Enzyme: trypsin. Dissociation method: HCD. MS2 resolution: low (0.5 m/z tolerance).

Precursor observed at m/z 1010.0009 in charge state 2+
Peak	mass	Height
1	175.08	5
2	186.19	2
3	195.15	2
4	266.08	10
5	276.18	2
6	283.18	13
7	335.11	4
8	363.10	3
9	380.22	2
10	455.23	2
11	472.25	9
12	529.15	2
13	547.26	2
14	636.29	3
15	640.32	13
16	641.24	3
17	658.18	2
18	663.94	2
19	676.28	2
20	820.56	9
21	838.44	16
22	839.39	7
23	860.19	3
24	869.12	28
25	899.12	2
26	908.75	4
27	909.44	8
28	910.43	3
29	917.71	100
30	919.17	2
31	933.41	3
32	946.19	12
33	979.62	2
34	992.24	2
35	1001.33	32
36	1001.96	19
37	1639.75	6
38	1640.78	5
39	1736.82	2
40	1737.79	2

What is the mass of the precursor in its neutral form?
The expression (m/z − 1.00728) × 2 evaluates to 2017.987 Da.

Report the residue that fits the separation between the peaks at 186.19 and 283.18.
Gap of 96.99 observed, consistent with residue mass 97.05 for proline (P).

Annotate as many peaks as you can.
175.08: y1 | 276.18: y2 | 472.25: y4 | 640.32: y6 | 838.44: y8 | 909.44: y9 | 1639.75: y15 | 820.56: y15^2 | 1736.82: y16 | 869.12: y16^2 | 917.71: y17^2 | 946.19: y18^2 | 186.19: b2 | 283.18: b3 | 380.22: b4 | 455.23: y4-17 | 266.08: b3-17 | 363.10: b4-17 | 547.26: b6-17 | 676.28: b7-17 | 933.41: b9-17 | 1001.33: precursor-18^2 | 1001.96: precursor-17^2 | 641.24: y6 13C | 839.39: y8 13C | 910.43: y9 13C | 1640.78: y15 13C | 1737.79: y16 13C

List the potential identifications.
QGPPPSEKEC(+57.02)APTPAPVTR - 0.99

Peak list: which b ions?
b2, b3 and b4.

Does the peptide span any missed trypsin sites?
1, C-terminal to K8.